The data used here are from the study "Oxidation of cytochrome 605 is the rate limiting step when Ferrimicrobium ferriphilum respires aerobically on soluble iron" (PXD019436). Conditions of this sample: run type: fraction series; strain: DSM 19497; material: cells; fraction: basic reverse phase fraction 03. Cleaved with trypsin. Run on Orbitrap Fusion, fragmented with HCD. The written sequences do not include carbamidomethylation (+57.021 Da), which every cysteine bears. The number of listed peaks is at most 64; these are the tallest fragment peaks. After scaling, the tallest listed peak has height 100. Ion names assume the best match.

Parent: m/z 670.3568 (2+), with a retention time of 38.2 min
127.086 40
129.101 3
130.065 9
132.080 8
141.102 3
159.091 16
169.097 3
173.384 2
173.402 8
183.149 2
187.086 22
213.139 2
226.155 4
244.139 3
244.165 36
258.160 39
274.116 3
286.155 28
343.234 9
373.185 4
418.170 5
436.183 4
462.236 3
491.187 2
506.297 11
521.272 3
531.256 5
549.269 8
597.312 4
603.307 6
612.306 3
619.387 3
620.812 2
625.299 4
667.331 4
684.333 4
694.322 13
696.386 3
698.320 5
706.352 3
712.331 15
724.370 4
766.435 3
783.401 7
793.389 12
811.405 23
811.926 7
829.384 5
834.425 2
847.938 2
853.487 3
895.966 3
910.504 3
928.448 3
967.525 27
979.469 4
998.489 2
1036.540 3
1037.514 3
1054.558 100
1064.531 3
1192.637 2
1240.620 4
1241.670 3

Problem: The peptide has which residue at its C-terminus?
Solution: Lysine (K).

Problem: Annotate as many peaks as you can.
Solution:
y2	244.17
y3	343.23
y4	506.30
y5	619.39
y6	766.44
y7	853.49
y8	910.50
y9	967.53
y10	1054.56
y11	1240.62
y11(2+)	620.81
b2	286.16
b3	373.19
b8	834.43
y1-H2O	129.10
y2-H2O	226.16
y10-H2O	1036.54
y10-NH3	1037.51
y11-NH3(2+)	612.31
b9-H2O	979.47
a2	258.16
internal WS	274.12
W immonium	159.09

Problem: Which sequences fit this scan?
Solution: VWSGGSFIYVPK
Confidence in the match: high, 99%
Alternative assignments: none found

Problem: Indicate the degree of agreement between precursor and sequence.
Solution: Computed m/z 670.3559, giving +1.4 ppm error.